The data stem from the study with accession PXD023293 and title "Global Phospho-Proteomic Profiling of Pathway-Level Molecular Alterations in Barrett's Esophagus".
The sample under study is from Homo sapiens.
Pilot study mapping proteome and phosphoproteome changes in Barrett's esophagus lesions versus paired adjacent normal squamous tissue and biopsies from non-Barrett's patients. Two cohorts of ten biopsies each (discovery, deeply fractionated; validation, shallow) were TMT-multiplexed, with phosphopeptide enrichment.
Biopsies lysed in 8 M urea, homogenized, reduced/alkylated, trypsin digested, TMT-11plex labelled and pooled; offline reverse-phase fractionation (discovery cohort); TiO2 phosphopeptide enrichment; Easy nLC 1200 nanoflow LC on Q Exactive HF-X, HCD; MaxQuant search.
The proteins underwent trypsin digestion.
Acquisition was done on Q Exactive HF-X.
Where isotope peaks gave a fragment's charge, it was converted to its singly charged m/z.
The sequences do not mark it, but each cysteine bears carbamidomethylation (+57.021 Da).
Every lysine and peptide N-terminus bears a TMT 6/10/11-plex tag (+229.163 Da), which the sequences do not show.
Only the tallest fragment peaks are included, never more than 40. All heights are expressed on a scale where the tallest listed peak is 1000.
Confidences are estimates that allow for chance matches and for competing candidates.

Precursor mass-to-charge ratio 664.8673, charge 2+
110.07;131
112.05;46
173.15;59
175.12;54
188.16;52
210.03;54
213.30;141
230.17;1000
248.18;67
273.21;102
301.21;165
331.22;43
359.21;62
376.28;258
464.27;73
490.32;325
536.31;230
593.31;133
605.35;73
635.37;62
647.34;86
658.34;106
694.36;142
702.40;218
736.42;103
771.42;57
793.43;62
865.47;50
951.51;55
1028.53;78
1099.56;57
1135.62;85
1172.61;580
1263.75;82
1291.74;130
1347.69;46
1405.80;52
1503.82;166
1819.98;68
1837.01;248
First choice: AYETVCK [secure, 99%]
Formula: C53[13C]8H99N11[15N]2O17S; Mass error: -0.8 ppm; Matched intensity: 44%; Backbone bonds with an ion: 6 of 6; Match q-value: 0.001; Protein: E3 ubiquitin-protein ligase RNF213 (RNF213, Q63HN8); Location: 2938-2944; Protein's organism: Homo sapiens; Precursor neutral mass: 1327.720 Da
Fragment matches: y1 = 376.28 | y2 = 536.31 | y3 = 635.37 | y4 = 736.42 | y5 = 865.47 | y6 = 1028.53 | b1 = 301.21 | b2 = 464.27 | b3 = 593.31 | b4 = 694.36 | b5 = 793.43 | a1 = 273.21 | intact tag = 230.17